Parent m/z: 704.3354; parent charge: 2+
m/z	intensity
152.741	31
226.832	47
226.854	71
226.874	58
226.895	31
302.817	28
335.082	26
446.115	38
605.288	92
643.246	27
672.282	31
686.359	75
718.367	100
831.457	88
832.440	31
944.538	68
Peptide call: EC[Methylthio]GQLLISENQK (probable, 90%)
Modified residues: methylthio (MMTS) blocking on C2; Theoretical neutral mass: 1406.6534 Da; Cleavages seen: 4 of 11; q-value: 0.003; From protein: PHD finger protein 6 (PHF6, Q8IWS0); Location: 27-38; Neutral mass: 1406.656 Da; Order taken from the database: E1-Q4, S8-K12
Peak annotations:
605.288  y5
718.367  y6
831.457  y7
944.538  y8
446.115  b4-H2O
672.282  b6-H2O
335.082  int. C[Methylthio]GQ

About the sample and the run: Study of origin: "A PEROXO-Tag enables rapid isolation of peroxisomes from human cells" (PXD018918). Species sampled: Homo sapiens. The sample: strain: HEK293T; material: peroxisome immunoprecipitate; extract: anti-HA immunoprecipitation (PEROXO-IP); pool: Control-PEROXO and HA-PEROXO cells combined, high pH fractionated. Proteolysis: trypsin. Instrument: Q Exactive HF-X.